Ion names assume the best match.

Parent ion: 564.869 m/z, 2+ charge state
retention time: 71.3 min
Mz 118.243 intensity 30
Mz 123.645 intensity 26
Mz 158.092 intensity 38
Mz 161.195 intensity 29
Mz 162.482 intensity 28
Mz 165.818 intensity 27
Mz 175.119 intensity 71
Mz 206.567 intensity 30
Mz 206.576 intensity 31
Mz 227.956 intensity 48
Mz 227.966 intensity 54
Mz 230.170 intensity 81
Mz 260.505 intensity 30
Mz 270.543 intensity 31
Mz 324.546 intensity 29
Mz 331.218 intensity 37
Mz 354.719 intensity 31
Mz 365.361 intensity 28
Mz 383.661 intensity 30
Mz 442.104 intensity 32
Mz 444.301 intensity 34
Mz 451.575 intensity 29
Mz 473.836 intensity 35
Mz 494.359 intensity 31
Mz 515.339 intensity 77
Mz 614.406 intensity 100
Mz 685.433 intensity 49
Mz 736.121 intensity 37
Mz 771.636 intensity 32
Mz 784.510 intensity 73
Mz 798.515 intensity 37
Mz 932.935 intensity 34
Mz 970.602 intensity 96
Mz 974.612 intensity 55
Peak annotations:
mz,ion
158.092,y1-NH3+
175.119,y1+
230.170,cleaved tag
331.218,b1+
444.301,b2+
515.339,b3+
614.406,b4+
685.433,y7+
784.510,b6+
798.515,y8+
Plausible peptides:
1. (+229.16)-TLAVLGLGR | 0.99
Theoretical neutral mass: 1127.7229 Da; Bond coverage: 6 of 8; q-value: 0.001; Taxon: Drosophila melanogaster

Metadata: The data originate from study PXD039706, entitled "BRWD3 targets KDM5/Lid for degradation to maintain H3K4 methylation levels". Organism of origin: Drosophila melanogaster. Recorded for this sample: material: embryos; time: 18-24 h after egg laying; extract: anti-HA immunoprecipitation; mixed conditions: BRWD3-HA IP and Oregon-R control IP, 3 replicates each. The peptides result from digestion with trypsin. These are HCD spectra acquired on Orbitrap Fusion.